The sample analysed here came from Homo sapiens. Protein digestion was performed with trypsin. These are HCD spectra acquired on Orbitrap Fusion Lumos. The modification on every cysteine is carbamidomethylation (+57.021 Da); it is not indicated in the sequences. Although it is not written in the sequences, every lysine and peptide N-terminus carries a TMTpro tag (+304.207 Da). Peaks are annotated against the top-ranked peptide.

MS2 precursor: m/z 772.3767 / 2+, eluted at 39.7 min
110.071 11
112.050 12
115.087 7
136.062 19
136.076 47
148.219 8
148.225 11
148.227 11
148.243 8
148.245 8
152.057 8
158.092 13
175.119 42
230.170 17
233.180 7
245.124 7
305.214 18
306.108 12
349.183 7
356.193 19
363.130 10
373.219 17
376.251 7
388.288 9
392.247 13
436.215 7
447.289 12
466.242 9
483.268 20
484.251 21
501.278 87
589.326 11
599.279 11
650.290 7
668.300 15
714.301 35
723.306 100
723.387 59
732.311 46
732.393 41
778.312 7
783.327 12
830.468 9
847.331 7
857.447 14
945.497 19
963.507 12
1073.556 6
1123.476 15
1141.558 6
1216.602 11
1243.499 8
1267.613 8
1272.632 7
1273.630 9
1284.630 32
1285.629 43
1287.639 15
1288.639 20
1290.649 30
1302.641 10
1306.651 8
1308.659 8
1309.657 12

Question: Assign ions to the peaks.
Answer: [(158.092, "y1-NH3"), (175.119, "y1"), (305.214, "intact tag"), (356.193, "y3-NH3"), (373.219, "y3"), (392.247, "b1"), (483.268, "y4-H2O"), (484.251, "y4-NH3"), (501.278, "y4"), (589.326, "b3-H3PO4"), (599.279, "y5-NH3"), (723.387, "p-H3PO4 2+"), (830.468, "b5-H3PO4"), (857.447, "y7"), (945.497, "b6-H3PO4"), (1073.556, "b7-H3PO4")]

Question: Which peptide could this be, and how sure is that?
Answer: SQS(+79.97)LQDQPTR
Probability correct: 98%

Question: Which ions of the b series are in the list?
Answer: b1.

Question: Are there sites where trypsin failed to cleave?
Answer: No site was missed.

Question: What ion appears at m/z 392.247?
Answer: The ion b1 gives the peak at m/z 392.247; it corresponds to the first residue (S), charge 1+.